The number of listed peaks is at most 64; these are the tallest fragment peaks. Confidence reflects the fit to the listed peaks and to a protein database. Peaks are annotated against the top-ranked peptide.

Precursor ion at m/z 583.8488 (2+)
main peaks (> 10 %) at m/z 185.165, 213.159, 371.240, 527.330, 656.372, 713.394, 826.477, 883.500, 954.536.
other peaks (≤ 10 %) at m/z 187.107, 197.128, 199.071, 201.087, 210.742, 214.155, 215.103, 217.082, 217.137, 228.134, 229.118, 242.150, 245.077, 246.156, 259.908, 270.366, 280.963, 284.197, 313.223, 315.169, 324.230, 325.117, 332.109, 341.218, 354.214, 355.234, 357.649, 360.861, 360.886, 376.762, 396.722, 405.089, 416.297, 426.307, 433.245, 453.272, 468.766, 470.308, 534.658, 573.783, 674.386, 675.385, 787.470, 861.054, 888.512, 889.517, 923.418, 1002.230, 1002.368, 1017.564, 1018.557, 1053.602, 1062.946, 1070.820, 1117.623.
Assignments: 371.240 [y3 +PVR] | 470.308 [y4 +V] | 527.330 [y5 +G] | 656.372 [y6 +E] | 713.394 [y7 +G] | 826.477 [y8 +L] | 883.500 [y9 +G] | 954.536 [y10 +A] | 1053.602 [y11 +V] | 213.159 [b2 +IV] | 284.197 [b3 +A] | 341.218 [b4 +G] | 354.214 [y3-17] | 433.245 [y9-18(2+)] | 468.766 [y10-18(2+)] | 185.165 [a2] | 313.223 [a4] | 197.128 [internal VP] | 228.134 [internal VAG] | 242.150 [internal AGL]
Sequences that fit:
- IVAGLGEGVPVR	99%
Mods: none
Chemical formula: C52H91N15O15
Precursor mass error: +1.0 ppm
Intensity explained: 76%
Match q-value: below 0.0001
Neutral mass: 1165.683 Da
Order not fixed by the main ion series: P10-R12
Probably co-isolated: AEVDESVETIEELKR (3+, m/z 582.96): 201.087 [b2] | 416.297 [y3] | 674.386 [y5] | 787.470 [y6] | 888.512 [y7] | 1017.564 [y8]

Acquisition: Origin (species): Chlorobaculum tepidum TLS. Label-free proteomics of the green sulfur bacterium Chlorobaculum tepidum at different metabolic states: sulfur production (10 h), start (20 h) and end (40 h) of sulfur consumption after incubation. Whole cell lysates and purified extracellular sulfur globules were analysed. Digested with trypsin. MS2 fragmentation method: HCD.